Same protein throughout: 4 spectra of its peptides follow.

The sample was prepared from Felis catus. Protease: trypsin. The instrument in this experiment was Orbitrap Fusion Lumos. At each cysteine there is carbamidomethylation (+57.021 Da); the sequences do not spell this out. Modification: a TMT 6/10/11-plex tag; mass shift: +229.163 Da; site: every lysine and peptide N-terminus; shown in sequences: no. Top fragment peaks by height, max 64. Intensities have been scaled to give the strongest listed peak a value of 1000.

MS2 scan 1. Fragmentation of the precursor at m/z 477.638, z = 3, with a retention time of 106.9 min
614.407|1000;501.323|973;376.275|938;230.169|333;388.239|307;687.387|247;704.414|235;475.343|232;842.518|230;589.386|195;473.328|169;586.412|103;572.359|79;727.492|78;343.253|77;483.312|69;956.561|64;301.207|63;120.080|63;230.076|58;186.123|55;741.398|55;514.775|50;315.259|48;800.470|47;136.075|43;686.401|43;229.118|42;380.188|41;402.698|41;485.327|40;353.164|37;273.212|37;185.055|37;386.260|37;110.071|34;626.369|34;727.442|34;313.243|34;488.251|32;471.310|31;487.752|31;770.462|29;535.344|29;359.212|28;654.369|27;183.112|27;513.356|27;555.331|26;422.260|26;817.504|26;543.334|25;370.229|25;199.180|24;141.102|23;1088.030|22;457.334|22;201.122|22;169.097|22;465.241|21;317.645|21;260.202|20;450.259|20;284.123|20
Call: ASLLIDNVK
Match confidence: 99%
Peak annotations:
183.11,int. SL-H2O
201.12,int. SL
229.12,int. ID
230.08,int. DN
230.17,cleaved tag
273.21,a1
301.21,b1
370.23,b2-H2O
376.28,y1
388.24,b2
457.33,y2-H2O
473.33,a3
475.34,y2
483.31,b3-H2O
501.32,b3
572.36,y3-NH3
586.41,a4
589.39,y3
614.41,b4
686.40,y4-H2O
687.39,y4-NH3
704.41,y4
727.49,b5
800.47,y5-NH3
817.50,y5
842.52,b6
956.56,b7

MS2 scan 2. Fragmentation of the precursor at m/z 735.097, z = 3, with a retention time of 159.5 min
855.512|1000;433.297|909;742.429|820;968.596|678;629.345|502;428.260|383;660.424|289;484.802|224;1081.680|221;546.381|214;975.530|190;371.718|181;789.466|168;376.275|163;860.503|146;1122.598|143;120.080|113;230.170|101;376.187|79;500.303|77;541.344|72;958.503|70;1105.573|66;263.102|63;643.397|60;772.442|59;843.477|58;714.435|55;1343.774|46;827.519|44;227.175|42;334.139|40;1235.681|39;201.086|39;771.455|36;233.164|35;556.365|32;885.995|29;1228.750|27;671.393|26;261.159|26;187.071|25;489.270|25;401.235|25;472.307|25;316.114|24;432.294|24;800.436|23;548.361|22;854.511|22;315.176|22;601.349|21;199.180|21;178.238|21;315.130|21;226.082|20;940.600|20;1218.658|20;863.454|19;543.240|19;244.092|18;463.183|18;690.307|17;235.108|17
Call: NGVEILLLFDAENLGK
Match confidence: 99%
Peak annotations:
120.08,imm F
187.07,int. DA
199.18,int. IL-CO
201.09,int. AE
226.08,int. EN-H2O
227.18,int. IL
230.17,cleaved tag
233.16,int. LF-CO
235.11,int. FD-CO
244.09,int. EN
261.16,int. LF
263.10,int. FD
315.13,int. AEN
316.11,int. DAE
334.14,int. FDA
376.19,int. LFD
376.28,y1
401.24,b2
433.30,y2
463.18,int. FDAE
472.31,a3
489.27,int. LLFD
500.30,b3
546.38,y3
601.35,a4
629.35,b4
643.40,y4-NH3
660.42,y4
714.44,a5
742.43,b5
771.46,y5-H2O
772.44,y5-NH3
789.47,y5
827.52,a6
843.48,y6-NH3
855.51,b6
860.50,y6
940.60,a7
958.50,y7-NH3
968.60,b7
975.53,y7
1081.68,b8
1105.57,y8-NH3
1122.60,y8
1218.66,y9-NH3
1228.75,b9
1235.68,y9
1343.77,b10

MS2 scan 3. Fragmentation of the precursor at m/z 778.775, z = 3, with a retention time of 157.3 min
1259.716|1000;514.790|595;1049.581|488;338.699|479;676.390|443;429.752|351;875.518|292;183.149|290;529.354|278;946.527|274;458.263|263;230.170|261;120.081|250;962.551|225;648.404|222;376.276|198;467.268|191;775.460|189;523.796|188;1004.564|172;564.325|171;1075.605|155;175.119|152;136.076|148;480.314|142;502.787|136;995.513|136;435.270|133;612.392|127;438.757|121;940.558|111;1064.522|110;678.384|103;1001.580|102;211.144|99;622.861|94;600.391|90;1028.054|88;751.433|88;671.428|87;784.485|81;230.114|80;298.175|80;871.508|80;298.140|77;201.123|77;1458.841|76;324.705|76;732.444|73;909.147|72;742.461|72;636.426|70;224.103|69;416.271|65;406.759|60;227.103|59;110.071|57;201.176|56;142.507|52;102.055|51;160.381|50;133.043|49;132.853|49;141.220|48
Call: VSLM[+15.9949]VTGAAPISSPVLMFLR
Match confidence: 99%
Peak annotations:
120.08,imm F
175.12,y1
183.15,int. PI-CO
201.12,int. SL
211.14,int. PI
230.11,int. TGA
230.17,cleaved tag
298.18,int. PIS
416.27,b2
429.75,y7-NH3 2+
435.27,y3
529.35,b3
612.39,b4-CH4SO
676.39,b4
775.46,b5
875.52,y7
962.55,y8
1004.56,b8
1049.58,y9
1075.61,b9
1259.72,y11

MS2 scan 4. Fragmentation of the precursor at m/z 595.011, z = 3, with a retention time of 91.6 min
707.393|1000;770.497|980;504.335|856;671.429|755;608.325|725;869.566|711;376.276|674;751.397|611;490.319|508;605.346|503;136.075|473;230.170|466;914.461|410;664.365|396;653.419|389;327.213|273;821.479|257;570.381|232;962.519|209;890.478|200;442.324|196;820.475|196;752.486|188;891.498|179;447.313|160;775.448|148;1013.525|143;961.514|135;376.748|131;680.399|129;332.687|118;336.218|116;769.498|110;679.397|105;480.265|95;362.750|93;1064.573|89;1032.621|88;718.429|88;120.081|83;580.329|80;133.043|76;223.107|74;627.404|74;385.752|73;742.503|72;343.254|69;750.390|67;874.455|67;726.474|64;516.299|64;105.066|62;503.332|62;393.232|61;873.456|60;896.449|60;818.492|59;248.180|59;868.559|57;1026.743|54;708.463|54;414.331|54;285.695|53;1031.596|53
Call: IVQTVVYSCGAK
Match confidence: 99%
Peak annotations:
133.04,imm C(cam)
136.08,imm Y
230.17,cleaved tag
332.69,y4 2+
343.25,b1
376.28,y1
414.33,a2
442.32,b2
447.31,y2
504.34,y3
570.38,b3
653.42,b4-H2O
664.37,y4
671.43,b4
742.50,a5
751.40,y5
752.49,b5-H2O
770.50,b5
869.57,b6
896.45,y6-H2O
914.46,y6
1013.53,y7
1032.62,b7

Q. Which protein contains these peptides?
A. Long-chain-fatty-acid--CoA ligase (ACSL5, A0ABI7W132).

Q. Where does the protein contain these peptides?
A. ASLLIDNVK (244-252), NGVEILLLFDAENLGK (279-294), IVQTVVYSCGAK (367-378), VSLMVTGAAPISSPVLMFLR (466-485).

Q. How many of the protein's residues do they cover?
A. Covered: 57 of 736 residues = 8%.